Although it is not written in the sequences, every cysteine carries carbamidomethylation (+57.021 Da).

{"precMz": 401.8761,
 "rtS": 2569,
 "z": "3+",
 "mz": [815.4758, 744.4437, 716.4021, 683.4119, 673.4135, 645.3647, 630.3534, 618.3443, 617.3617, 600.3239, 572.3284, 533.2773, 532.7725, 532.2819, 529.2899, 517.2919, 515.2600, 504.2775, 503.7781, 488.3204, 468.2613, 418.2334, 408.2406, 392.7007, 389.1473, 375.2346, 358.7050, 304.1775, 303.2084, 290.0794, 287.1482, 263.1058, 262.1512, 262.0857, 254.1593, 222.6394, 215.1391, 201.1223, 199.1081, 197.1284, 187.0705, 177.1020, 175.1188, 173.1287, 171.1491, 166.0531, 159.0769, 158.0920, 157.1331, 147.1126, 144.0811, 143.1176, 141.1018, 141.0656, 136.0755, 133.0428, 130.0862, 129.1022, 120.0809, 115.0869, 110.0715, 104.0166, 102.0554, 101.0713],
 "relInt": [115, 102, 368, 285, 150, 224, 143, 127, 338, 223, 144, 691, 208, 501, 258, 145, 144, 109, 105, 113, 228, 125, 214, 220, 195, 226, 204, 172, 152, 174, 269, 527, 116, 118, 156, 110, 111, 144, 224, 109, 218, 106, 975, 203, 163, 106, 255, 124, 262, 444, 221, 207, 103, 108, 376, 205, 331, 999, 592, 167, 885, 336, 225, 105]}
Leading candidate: CEVVALNDRK
P(correct): 0.99
PTMs: only the fixed ones | Chemical formula: C49H86N16O17S | Share of listed intensity explained: 28% | Backbone bonds with an ion: 6 of 9 | From protein: Junctional adhesion molecule C (Jam3, Q9D8B7) | Location: 115-124 | Residues whose order the peaks leave open: C1-E2, N7-R9
Identified fragments:
y1-H2O 129.10
y4 532.28
y1 147.11
y6 716.40
y1-NH3 130.09
imm(E) 102.06
y5 645.36
y7²⁺ 408.24
a1 133.04
y6²⁺ 358.71
b3 389.15
b2 290.08
y4-NH3 515.26
a2 262.09
y7 815.48

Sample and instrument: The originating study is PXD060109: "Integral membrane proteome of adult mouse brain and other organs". The sample is from Mus musculus. Digestion: trypsin.